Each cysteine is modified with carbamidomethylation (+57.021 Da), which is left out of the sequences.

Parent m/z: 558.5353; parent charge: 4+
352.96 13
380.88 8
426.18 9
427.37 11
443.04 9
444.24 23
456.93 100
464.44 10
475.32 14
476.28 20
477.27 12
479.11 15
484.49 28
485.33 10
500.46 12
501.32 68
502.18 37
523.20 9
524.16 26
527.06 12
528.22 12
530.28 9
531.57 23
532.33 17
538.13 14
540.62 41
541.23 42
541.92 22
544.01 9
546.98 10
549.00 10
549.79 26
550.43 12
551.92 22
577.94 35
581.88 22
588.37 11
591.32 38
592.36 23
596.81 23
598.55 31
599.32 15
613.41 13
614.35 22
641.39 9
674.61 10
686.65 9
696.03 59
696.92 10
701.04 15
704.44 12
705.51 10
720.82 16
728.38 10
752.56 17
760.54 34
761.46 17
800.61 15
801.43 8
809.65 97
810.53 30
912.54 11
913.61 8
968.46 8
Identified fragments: {"444.24": "y_4", "501.32": "y_5", "614.35": "y_6", "728.38": "y_7", "674.61": "y_12^2", "500.46": "b_10^2", "581.88": "b_11^2", "696.03": "b_13^2", "752.56": "b_14^2", "809.65": "b_15^2"}
Assignment: AKEQLDAGADYLDLNIGPAEK - 99%
Modifications: none | Matched intensity: 25% | Bonds covered: 8 of 20 | From protein: Carbon monoxide dehydrogenase (acsE, A0A0U3EME7) | Protein positions: 34-54 | Taxon: Eubacterium limosum | Measured neutral mass: 2230.112 Da

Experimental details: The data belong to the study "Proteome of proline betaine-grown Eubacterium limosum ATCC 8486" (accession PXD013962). Taxon: Eubacterium limosum. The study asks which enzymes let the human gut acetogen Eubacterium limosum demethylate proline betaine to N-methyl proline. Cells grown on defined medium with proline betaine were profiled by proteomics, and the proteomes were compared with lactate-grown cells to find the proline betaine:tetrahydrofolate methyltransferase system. The protease here was trypsin. Spectra from Orbitrap Fusion. Low-resolution MS/MS; allow 0.5 m/z on fragment masses.